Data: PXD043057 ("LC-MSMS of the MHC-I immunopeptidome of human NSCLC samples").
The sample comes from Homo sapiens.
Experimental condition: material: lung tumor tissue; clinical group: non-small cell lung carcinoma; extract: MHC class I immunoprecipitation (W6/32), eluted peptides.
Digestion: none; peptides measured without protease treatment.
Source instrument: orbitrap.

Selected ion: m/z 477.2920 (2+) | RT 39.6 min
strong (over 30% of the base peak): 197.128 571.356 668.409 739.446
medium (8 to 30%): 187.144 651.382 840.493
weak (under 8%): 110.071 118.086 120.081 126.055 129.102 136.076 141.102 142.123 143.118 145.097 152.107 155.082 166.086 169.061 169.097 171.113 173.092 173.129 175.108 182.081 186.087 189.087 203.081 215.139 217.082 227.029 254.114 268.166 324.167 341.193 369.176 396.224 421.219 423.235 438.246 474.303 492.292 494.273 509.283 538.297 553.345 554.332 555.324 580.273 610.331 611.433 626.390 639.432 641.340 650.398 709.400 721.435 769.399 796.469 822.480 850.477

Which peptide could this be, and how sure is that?
ITAPPSRVL
Estimated probability: 99%

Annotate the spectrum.
668.41 → y6
571.36 → y5
739.45 → y7
197.13 → b2-H2O
840.49 → y8
651.38 → y6-NH3
187.14 → a2
141.10 → int AP-CO
268.17 → b3-H2O
215.14 → b2
169.10 → int AP
438.25 → int PPSR
474.30 → y4
145.10 → int TA-CO
554.33 → y5-NH3
650.40 → y6-H2O
721.44 → y7-H2O
553.35 → y5-H2O
173.09 → int TA
341.19 → int PSR
822.48 → b8
155.08 → int TA-H2O

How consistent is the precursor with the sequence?
Error in ppm: -1.2 (calculated m/z 477.2926).

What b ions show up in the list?
b2 and b8.

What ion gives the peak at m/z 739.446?
At m/z 739.446: y7, corresponding to the last 7 residues (APPSRVL), charge 1+.